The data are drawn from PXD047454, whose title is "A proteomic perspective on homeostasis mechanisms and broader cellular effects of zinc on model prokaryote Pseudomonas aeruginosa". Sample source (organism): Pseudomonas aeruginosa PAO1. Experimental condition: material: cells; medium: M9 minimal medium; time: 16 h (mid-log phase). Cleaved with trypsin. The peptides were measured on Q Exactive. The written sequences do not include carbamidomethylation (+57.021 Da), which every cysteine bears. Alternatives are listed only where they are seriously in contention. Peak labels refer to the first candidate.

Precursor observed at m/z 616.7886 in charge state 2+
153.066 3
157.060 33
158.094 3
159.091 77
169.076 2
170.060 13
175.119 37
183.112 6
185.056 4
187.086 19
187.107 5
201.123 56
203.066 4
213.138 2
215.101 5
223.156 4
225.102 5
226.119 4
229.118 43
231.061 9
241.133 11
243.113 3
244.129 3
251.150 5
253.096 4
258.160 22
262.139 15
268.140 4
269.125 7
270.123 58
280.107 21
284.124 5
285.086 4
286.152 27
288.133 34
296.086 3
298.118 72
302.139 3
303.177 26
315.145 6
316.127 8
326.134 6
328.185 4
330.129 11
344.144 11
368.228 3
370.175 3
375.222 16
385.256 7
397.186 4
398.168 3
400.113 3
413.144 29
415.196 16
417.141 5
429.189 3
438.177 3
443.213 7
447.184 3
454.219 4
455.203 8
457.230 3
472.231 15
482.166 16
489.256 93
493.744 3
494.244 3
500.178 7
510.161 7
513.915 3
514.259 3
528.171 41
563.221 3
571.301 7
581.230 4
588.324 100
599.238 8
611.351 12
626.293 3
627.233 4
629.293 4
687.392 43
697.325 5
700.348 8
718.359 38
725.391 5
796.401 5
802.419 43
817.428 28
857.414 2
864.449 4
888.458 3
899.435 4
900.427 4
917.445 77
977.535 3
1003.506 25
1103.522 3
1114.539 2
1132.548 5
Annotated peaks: y1 at 175.12, y2 at 303.18, y3 at 489.26, y4 at 588.32, y5 at 687.39, y6 at 802.42, y7 at 917.45, y8 at 1103.52, b2 at 316.13, y1-NH3 at 158.09, y2-NH3 at 286.15, y3-NH3 at 472.23, y4-NH3 at 571.30, y7-H2O at 899.44, y7-NH3 at 900.43, b2-H2O at 298.12, b3-H2O at 413.14, b4-H2O at 528.17, b5-H2O at 627.23, a2 at 288.13, int. DV-CO at 187.11, int. DD-CO at 203.07, int. DV at 215.10, int. DD at 231.06, int. WQ at 315.15, int. DDV at 330.13, int. WDD at 417.14, imm W at 159.09
Possible peptides:
- EWDDVVWQR [99%]
Error: +0.4 ppm | Intensity explained: 54% | Bonds covered: 8 of 8 | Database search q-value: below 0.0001 | From protein: Glucose-6-phosphate 1-dehydrogenase (zwf, O68282) | Order not shown by the fragments: none
Likely also present: VEWVEVDLDK [z=2] - b2 at 229.12, y2 at 262.14, y3 at 375.22, b3 at 415.20, y6 at 718.36, y7 at 817.43, y8 at 1003.51, y9 at 1132.55